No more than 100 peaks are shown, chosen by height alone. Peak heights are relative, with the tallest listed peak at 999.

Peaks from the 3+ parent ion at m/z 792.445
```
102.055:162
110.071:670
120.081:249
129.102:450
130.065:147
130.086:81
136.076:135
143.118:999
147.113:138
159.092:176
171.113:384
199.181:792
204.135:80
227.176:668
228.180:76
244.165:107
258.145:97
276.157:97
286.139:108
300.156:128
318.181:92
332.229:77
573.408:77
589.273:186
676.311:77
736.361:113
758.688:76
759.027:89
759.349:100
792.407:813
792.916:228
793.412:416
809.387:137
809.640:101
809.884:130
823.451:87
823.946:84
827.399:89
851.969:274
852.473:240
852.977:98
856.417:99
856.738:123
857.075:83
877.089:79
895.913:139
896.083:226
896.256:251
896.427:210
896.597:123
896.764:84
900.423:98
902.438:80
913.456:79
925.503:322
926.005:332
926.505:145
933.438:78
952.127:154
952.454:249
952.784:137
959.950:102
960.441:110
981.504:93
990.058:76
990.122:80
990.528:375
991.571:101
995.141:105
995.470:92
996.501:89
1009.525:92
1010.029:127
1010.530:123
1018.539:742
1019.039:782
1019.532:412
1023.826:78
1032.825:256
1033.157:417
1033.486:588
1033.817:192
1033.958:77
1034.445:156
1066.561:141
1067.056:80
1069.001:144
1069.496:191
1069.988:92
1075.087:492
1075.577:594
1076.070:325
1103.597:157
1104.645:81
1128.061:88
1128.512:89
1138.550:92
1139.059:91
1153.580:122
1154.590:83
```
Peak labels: 102.055 imm E; 120.081 imm F; 129.102 y1-H2O; 130.086 y1-NH3; 147.113 y1; 199.181 a2; 204.135 y2; 227.176 b2; 228.180 b2 13C; 300.156 internal IGE; 332.229 y3; 573.408 y5; 823.451 y15²⁺; 823.946 y15²⁺ 13C; 851.969 y16²⁺; 852.473 y16²⁺ 13C; 852.977 y16²⁺ 13C2; 925.503 y17²⁺; 926.005 y17²⁺ 13C; 926.505 y17²⁺ 13C2; 981.504 y18-NH3²⁺; 1009.525 y19-H2O²⁺; 1010.029 y19-NH3²⁺; 1010.530 y19-NH3²⁺ 13C; 1018.539 y19²⁺; 1019.039 y19²⁺ 13C; 1019.532 y19²⁺ 13C2; 1066.561 y20-NH3²⁺; 1067.056 y20-NH3²⁺ 13C; 1075.087 y20²⁺
Sequence: LLIGEFGSVENLLSNTDKLKGK
Confidence in the match: 99%
Runners-up: none close
Molecular formula: C106H179N27O34
Theoretical neutral mass: 2374.3108 Da
Explained intensity: 37%
Bond coverage: 9 of 21
Organism: Akkermansia muciniphila
Measured neutral mass: 2374.313 Da
Order taken from the database: G4-E5, S8-D17, K18-L19

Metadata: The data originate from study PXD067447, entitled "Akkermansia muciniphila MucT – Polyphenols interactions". Sampled organism(s): Akkermansia muciniphila ATCC BAA-835. Recorded for this sample: strain: MucT (ATCC BAA-835); material: cells; medium: basal medium; treatment: vehicle control; time: 12 h. Proteins were proteolysed with trypsin. Fragmentation: HCD; instrument: Orbitrap Exploris 480.